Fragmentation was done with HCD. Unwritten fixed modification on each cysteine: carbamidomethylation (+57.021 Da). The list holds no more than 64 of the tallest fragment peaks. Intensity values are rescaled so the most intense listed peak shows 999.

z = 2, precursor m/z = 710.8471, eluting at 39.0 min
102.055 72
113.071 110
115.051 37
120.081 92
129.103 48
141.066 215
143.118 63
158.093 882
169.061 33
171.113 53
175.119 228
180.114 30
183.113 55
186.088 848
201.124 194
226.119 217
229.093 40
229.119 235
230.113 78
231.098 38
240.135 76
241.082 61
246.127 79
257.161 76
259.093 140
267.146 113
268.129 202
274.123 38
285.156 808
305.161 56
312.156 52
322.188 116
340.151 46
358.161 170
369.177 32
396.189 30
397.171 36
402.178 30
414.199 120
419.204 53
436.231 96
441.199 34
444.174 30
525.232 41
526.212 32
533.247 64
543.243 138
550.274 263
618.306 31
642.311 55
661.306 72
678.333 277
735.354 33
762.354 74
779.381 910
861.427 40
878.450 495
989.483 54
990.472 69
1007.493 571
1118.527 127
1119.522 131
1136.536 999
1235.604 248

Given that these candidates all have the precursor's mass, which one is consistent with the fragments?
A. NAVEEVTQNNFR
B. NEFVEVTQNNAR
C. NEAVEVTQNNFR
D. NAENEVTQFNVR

NAVEEVTQNNFR (A).

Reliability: 0.99
Peaks accounted for:
mz,ion
102.055,imm. E
120.081,imm. F
143.118,int. AV-CO
158.093,a2
169.061,b2-NH3
171.113,int. AV
175.119,y1
183.113,int. VT-H2O
186.088,b2
201.124,int. VT
229.093,int. NN
229.119,int. VE
230.113,int. TQ
231.098,int. EE-CO
241.082,int. EE-H2O
257.161,a3
259.093,int. EE
267.146,b3-H2O
268.129,b3-NH3
285.156,b3
305.161,y2-NH3
322.188,y2
340.151,int. VEE-H2O
358.161,int. VEE
396.189,b4-H2O
397.171,b4-NH3
414.199,b4
419.204,y3-NH3
436.231,y3
525.232,b5-H2O
526.212,b5-NH3
533.247,y4-NH3
543.243,b5
550.274,y4
618.306,y10(2+)
642.311,b6
661.306,y5-NH3
678.333,y5
762.354,y6-NH3
779.381,y6
861.427,y7-NH3
878.450,y7
989.483,y8-H2O
990.472,y8-NH3
1007.493,y8
1118.527,y9-H2O
1119.522,y9-H2O 13C
1136.536,y9
1235.604,y10